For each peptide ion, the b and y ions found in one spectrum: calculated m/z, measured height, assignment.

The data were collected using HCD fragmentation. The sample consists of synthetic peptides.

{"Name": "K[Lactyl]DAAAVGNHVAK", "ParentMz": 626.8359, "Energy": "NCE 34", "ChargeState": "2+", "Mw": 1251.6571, "ms2": [[147.113, 20, "y1"], [218.150, 16, "y2"], [316.150, 70, "b2"], [317.218, 10, "y3"], [362.709, 2, "y7^2+"], [387.187, 100, "b3"], [454.277, 16, "y4"], [458.225, 21, "b4"], [468.730, 3, "b9^2+"], [529.262, 13, "b5"], [568.320, 6, "y5"], [625.342, 68, "y6"], [628.330, 3, "b6"], [685.352, 2, "b7"], [724.410, 54, "y7"], [795.447, 69, "y8"], [799.394, 3, "b8"], [866.484, 51, "y9"], [936.453, 7, "b9"], [937.521, 67, "y10"], [1035.522, 11, "b10"], [1052.548, 35, "y11"], [1106.559, 7, "b11"]]}

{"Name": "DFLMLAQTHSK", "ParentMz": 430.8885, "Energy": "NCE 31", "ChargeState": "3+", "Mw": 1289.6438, "ms2": [[147.113, 77, "y1"], [234.145, 21, "y2"], [236.629, 4, "y4^2+"], [263.103, 89, "b2"], [300.659, 5, "y5^2+"], [336.177, 12, "y6^2+"], [371.204, 41, "y3"], [376.187, 20, "b3"], [392.719, 28, "y7^2+"], [458.239, 39, "y8^2+"], [472.251, 35, "y4"], [514.781, 16, "y9^2+"], [529.260, 4, "b9^2+"], [588.316, 3, "y10^2+"], [600.310, 22, "y5"], [671.347, 100, "y6"], [691.348, 1, "b6"], [784.431, 87, "y7"], [915.472, 17, "y8"]]}

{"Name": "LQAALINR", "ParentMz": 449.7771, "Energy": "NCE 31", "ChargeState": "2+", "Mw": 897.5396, "ms2": [[175.119, 9, "y1"], [242.150, 33, "b2"], [258.169, 1, "y4^2+"], [289.162, 7, "y2"], [293.687, 2, "y5^2+"], [313.187, 10, "b3"], [384.224, 22, "b4"], [393.235, 2, "y7^2+"], [402.246, 12, "y3"], [515.330, 13, "y4"], [586.367, 14, "y5"], [657.404, 100, "y6"], [785.463, 5, "y7"]]}

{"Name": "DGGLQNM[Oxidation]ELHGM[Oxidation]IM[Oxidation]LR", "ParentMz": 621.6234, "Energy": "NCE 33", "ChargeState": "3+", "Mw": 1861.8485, "ms2": [[173.056, 38, "b2"], [175.119, 17, "y1"], [230.077, 100, "b3"], [288.203, 6, "y2"], [343.161, 13, "b4"], [435.238, 5, "y3"], [445.223, 19, "y7^2+"], [471.220, 1, "b5"], [501.765, 8, "y8^2+"], [548.323, 6, "y4"], [566.286, 7, "y9^2+"], [639.804, 11, "y10^2+"], [695.358, 3, "y5"], [696.825, 23, "y11^2+"], [752.379, 21, "y6"], [760.855, 8, "y12^2+"], [817.397, 1, "y13^2+"], [845.907, 2, "y14^2+"], [874.418, 1, "y15^2+"], [889.438, 22, "y7"], [1002.522, 6, "y8"], [1131.565, 4, "y9"], [1168.505, 1, "b11"]]}

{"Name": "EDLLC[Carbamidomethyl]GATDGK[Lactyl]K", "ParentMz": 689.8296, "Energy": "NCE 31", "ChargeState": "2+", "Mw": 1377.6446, "ms2": [[147.113, 35, "y1"], [245.077, 100, "b2"], [347.229, 15, "y2"], [358.161, 71, "b3"], [404.250, 42, "y3"], [471.245, 8, "b4"], [519.277, 19, "y4"], [616.777, 3, "b11^2+"], [620.325, 27, "y5"], [688.297, 4, "b6"], [691.362, 15, "y6"], [748.384, 92, "y7"], [759.334, 1, "b7"], [908.414, 2, "y8"]]}

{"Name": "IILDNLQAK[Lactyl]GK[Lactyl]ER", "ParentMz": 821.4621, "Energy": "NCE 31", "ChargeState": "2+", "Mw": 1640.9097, "ms2": [[175.119, 94, "y1"], [227.175, 85, "b2"], [304.162, 21, "y2"], [340.259, 16, "b3"], [455.286, 6, "b4"], [504.278, 15, "y3"], [561.299, 100, "y4"], [569.329, 29, "b5"], [594.323, 4, "y9^2+"], [682.413, 2, "b6"], [761.415, 28, "y5"], [810.472, 2, "b7"], [832.452, 78, "y6"], [960.511, 89, "y7"], [1073.595, 9, "y8"], [1081.625, 2, "b9"], [1187.638, 29, "y9"], [1302.665, 70, "y10"], [1415.749, 54, "y11"]]}